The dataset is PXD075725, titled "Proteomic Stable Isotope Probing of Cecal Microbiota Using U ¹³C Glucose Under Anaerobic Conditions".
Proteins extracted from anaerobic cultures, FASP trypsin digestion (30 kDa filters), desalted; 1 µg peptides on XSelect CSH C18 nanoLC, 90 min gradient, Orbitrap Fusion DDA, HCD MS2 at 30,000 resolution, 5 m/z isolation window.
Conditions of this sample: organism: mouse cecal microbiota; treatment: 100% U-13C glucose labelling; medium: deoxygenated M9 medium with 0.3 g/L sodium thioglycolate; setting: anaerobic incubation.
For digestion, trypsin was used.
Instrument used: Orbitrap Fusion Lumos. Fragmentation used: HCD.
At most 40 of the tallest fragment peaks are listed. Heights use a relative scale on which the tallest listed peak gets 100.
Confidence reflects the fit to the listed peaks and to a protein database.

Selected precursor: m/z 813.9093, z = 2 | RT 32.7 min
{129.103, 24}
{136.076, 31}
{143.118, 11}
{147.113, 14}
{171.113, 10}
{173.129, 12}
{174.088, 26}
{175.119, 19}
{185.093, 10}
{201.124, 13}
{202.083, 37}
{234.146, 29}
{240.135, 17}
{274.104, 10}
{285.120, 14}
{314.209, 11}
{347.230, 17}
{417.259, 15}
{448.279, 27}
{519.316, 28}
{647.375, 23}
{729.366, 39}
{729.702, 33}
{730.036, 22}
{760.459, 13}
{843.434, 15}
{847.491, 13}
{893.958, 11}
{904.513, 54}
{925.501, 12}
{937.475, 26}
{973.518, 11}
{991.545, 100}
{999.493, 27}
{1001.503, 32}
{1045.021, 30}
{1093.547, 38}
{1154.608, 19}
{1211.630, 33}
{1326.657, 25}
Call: AVAEEKGYQTIFDR
ID confidence: 0.60
Fragment annotation: y1+ +R = 175.119, y8+ = 999.493, b2+ +AV = 171.113, a2+ = 143.118, imm(Y) = 136.076
Apparently also in the isolation window: NSTDGYSGSIQATLSK [z=2] - y1+ = 147.113, b2+ = 202.083, y2+ = 234.146, y3+ = 347.230, y4+ = 448.279, y5+ = 519.316, y6+ = 647.375, y7+ = 760.459, y8+ = 847.491, y9+ = 904.513, y10+ = 991.545, y11+ = 1154.608, y12+ = 1211.630, y13+ = 1326.657